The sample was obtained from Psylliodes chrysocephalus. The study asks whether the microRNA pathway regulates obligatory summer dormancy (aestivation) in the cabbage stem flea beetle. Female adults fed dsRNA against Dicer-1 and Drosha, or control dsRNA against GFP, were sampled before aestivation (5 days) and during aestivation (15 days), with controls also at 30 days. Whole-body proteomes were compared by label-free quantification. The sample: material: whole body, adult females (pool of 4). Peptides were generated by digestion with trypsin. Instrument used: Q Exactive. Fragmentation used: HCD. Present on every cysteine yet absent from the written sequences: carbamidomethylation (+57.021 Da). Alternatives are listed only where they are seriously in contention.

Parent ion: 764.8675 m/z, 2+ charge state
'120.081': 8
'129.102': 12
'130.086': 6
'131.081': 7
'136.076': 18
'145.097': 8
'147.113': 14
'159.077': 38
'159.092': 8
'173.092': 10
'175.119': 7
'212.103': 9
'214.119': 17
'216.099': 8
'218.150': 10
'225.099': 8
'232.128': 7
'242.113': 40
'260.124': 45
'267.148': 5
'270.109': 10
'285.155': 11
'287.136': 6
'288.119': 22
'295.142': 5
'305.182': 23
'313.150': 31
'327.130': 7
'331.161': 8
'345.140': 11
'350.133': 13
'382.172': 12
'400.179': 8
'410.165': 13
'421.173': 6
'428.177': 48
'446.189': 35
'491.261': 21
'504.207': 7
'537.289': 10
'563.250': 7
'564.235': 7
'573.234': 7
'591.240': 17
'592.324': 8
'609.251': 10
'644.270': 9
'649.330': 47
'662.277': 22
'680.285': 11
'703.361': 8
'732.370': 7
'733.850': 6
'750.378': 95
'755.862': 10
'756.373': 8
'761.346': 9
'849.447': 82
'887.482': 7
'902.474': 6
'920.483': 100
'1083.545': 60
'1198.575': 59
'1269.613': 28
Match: TGTADYAVTGTWSAK - 99%
PTMs: none
Chemical formula: C67H101N17O24
Precursor mass error: -0.1 ppm
Intensity explained: 83%
Source protein: phosphoserine transaminase (PSYICH_LOCUS8318, A0A9P0G9T0)
Protein's organism: Psylliodes chrysocephalus
Neutral mass: 1527.720 Da
Interpreted peaks:
ion	m/z
y1	147.113
y2	218.150
y3	305.182
y4	491.261
y6	649.330
y7	750.378
y8	849.447
y9	920.483
y10	1083.545
y11	1198.575
y12	1269.613
b2	159.077
b3	260.124
b4	331.161
b5	446.189
b6	609.251
b7	680.285
y1-H2O	129.102
y1-NH3	130.086
y7-H2O	732.370
y9-H2O	902.474
b3-H2O	242.113
b4-H2O	313.150
b5-H2O	428.177
b6-H2O	591.240
b7-H2O	662.277
b8-H2O	761.346
a2	131.081
a3	232.128
p-H2O^2+	755.862
int(TA-CO)	145.097
int(TA)	173.092
int(TAD-H2O)	270.109
int(TAD)	288.119
int(GTAD)	345.140
int(ADY)	350.133
int(ADYA)	421.173
imm. Y	136.076
imm. W	159.092